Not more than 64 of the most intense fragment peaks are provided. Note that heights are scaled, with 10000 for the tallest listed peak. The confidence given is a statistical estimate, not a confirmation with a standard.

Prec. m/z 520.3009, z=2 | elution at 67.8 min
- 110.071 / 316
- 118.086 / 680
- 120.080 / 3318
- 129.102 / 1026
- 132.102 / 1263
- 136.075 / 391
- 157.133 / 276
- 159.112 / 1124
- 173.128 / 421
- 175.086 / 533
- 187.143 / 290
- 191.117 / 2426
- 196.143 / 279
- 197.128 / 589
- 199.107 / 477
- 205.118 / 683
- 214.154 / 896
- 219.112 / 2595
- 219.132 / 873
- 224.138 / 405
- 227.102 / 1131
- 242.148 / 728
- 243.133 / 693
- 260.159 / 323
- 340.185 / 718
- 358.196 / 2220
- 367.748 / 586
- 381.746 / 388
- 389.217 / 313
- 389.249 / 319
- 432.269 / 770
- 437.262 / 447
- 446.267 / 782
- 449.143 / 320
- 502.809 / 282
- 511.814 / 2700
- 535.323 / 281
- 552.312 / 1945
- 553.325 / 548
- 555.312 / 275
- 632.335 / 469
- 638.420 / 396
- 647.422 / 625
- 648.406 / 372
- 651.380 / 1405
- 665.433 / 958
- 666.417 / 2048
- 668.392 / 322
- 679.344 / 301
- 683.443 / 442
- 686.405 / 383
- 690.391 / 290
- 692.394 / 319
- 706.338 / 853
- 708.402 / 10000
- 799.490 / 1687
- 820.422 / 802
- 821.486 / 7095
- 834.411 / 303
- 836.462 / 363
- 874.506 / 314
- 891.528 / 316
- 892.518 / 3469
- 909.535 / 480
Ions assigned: {"y1 +L": 132.10, "y3 +RT": 389.25, "y4 +Y": 552.31, "y5 +V": 651.38, "y6 +G": 708.40, "y7 +L": 821.49, "y8 +A": 892.52, "b2 +FA": 219.11, "b4 +LG": 389.22, "y6-18": 690.39, "y8-18": 874.51, "a2": 191.12, "int ALG": 242.15, "imm F": 120.08, "imm Y": 136.08}
Peptide call: FALGVYRTL - high, 99%
Modified residues: none | Calculated mass: 1038.5862 Da | Explained intensity: 52% | Bonds covered: 7 of 8 | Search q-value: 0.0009 | From protein: ER lumen protein-retaining receptor 1 (KDELR1, P24390) | Residues whose order the peaks leave open: R7-T8

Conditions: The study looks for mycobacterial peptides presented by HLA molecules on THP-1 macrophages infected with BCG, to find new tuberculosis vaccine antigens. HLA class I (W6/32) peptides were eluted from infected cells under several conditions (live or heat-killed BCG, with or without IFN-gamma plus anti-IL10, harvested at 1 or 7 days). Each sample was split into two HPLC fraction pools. These are peptides measured without any protease digest. Which instrument? Orbitrap Fusion Lumos.